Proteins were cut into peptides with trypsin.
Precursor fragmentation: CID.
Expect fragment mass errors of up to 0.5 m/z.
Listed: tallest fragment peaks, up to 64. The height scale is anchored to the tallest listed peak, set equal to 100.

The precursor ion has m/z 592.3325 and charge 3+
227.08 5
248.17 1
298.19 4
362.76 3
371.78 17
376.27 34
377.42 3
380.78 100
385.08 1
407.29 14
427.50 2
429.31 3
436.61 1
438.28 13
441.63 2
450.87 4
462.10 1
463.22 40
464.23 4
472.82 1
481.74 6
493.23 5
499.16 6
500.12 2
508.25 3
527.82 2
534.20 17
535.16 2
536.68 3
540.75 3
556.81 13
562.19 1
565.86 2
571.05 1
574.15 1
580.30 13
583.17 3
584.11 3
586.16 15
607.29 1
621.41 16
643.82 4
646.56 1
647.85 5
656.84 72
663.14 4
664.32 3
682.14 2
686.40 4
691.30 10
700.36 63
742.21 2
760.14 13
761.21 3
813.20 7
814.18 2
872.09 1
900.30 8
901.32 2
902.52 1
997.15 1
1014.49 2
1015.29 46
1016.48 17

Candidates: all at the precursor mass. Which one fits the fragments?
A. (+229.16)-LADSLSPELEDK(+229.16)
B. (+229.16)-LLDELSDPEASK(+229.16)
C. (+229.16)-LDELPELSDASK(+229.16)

Candidate B: (+229.16)-LLDELSDPEASK(+229.16). Matched b and y ions per candidate: 2 for A, 13 for B and 4 for C.

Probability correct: 99%
Annotated peaks:
y5²⁺: 380.78
b10²⁺: 656.84
b11²⁺ or b4: 700.36
b7: 1015.29
y2: 463.22
y1: 376.27
y3: 534.20
b7 13C: 1016.48
b9²⁺: 621.41
precursor-H2O³⁺: 586.16
b5²⁺: 407.29
b8²⁺: 556.81
y6²⁺: 438.28
y5: 760.14
b11-H2O²⁺: 691.30
b6: 900.30
b5: 813.20
b7-H2O²⁺: 499.16
y7²⁺: 481.74
b10-H2O²⁺: 647.85
b6²⁺: 450.87
y4: 663.14
y2 13C: 464.23
y5 13C: 761.21
y1 13C: 377.42
b7²⁺: 508.25
y5-H2O: 742.21
y3 13C: 535.16
b4-H2O: 682.14
b6 13C: 901.32
b5 13C: 814.18